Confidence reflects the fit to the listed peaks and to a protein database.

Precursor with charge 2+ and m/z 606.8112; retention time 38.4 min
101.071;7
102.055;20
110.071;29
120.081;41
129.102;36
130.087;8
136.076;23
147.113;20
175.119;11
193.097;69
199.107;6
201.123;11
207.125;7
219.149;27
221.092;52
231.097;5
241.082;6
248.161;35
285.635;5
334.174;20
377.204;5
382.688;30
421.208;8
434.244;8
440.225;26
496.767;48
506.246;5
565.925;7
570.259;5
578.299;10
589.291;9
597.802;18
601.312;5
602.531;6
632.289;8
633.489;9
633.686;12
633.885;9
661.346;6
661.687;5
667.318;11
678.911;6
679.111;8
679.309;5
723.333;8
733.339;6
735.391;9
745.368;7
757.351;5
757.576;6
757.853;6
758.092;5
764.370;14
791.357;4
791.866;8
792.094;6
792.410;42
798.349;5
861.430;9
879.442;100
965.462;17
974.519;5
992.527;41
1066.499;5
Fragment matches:
  102.055 imm E
  129.102 y1-H2O
  130.087 y1-NH3
  136.076 imm Y
  147.113 y1
  193.097 a2
  201.123 LS internal
  221.092 b2
  231.097 TE internal
  248.161 y2
  334.174 b3
  377.204 y3
  421.208 b4
  440.225 y8++
  496.767 y9++
  506.246 y4
  578.299 y10++
  597.802 prec-H2O++
  735.391 y6
  792.410 y7
  861.430 y8-H2O
  879.442 y8
  965.462 b9
  974.519 y9-H2O
  992.527 y9
  1066.499 b10
Best match: GYLSGKTEETK
Confidence: 99%
Also possible: none found
Modifications: none
Chemical formula: C52H85N13O20
Error: +3.7 ppm
Share of listed intensity explained: 64%
Cleavages seen: 9 of 10
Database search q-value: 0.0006
Measured neutral mass: 1211.608 Da

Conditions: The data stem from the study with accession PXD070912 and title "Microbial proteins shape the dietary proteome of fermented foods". Sample conditions: material: tempeh; extract: SDS lysate, S-Trap tryptic peptides. Peptides were generated by digestion with trypsin. Spectra were recorded on Orbitrap Exploris 480 using HCD fragmentation.